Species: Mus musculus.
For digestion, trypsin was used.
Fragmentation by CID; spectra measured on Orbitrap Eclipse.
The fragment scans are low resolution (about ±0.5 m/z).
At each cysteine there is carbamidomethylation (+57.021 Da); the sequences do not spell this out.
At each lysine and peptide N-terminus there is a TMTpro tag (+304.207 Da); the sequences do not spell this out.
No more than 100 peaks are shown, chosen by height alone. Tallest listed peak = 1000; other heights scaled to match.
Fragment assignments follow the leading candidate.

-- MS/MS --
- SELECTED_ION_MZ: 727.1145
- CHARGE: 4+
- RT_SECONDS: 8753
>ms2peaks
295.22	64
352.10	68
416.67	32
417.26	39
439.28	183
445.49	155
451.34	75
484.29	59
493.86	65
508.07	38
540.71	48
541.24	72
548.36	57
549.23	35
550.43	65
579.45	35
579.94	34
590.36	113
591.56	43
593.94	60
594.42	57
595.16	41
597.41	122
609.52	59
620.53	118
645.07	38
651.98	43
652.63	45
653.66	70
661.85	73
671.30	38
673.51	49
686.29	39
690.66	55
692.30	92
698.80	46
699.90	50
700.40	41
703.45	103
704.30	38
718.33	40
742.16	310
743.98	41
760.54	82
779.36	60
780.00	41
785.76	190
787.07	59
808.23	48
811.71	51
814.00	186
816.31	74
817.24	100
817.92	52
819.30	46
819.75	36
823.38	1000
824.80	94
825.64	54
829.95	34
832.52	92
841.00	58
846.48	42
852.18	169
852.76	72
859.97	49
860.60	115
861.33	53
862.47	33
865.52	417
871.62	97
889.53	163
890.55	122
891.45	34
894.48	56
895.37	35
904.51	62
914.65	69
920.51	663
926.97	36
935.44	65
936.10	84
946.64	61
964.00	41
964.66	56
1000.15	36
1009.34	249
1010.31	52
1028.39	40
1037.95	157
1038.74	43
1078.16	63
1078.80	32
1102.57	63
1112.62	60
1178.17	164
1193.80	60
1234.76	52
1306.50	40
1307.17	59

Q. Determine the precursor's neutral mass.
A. It comes to 2904.429 Da, via (m/z − 1.00728) × 4.

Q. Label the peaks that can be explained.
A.
m/z 295.22: y2
m/z 352.10: y3
m/z 439.28: y4
m/z 824.80: y14^2
m/z 860.60: y15^2
m/z 1009.34: y18^2
m/z 1037.95: y19^2
m/z 590.36: b3
m/z 703.45: b4
m/z 832.52: b5
m/z 889.53: b6
m/z 445.49: b6^2
m/z 704.30: b4 M+1

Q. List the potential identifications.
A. GVEIEGPLSAQTNWDIAHMISGFE
Reliability: 99%
Next best: -

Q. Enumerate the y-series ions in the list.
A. y2, y3, y4, y14, y15, y18 and y19.

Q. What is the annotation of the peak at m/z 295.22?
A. The signal at m/z 295.22 is annotated y2: the last 2 residues (FE), charge 1+.

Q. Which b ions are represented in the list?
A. b3, b4, b5 and b6.